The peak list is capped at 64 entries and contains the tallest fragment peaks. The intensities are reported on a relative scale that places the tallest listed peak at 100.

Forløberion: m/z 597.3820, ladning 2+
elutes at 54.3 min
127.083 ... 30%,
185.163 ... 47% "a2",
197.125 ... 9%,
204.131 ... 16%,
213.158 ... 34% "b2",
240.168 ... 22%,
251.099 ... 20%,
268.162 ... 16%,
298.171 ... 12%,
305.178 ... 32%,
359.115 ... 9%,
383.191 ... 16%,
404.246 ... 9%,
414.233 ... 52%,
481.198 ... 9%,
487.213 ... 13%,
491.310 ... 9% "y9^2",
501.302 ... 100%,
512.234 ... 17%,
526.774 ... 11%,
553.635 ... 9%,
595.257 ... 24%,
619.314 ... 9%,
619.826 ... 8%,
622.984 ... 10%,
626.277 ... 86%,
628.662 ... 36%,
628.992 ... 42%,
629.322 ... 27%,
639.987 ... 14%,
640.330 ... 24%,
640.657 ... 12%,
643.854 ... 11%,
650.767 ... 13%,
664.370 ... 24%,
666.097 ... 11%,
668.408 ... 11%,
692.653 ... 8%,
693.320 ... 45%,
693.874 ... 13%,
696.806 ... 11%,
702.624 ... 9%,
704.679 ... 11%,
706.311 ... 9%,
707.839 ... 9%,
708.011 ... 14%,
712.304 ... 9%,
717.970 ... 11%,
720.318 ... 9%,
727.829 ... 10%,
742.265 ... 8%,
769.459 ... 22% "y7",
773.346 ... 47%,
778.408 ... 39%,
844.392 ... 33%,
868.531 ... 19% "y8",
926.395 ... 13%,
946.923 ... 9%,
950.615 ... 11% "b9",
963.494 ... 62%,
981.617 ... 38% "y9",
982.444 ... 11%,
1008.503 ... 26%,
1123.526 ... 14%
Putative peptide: VIIVNAQIVPK
Posterior probability: 90%
Modified residues: none | Calculated monoisotopic mass: 1192.7543 Da | Protein match: Probable urocanate hydratase (hutU, A0A1N5WS62) | Location: 96-106 | Protein's organism: Cuniculiplasma divulgatum | Neutral mass: 1192.749 Da | Order not fixed by the main ion series: V1-I2, N5-V9, P10-K11

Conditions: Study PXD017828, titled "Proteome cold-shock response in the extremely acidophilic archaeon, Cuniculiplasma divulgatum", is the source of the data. Source species: Cuniculiplasma divulgatum. The study asks how the acidophilic archaeon Cuniculiplasma divulgatum responds to a short cold shock. Triplicate exponential cultures grown at 37 °C were split; one half was placed at 0 °C for 3 h while the other half stayed at 37 °C, and intracellular proteomes were compared by label-free quantification. Cleavage enzyme: trypsin.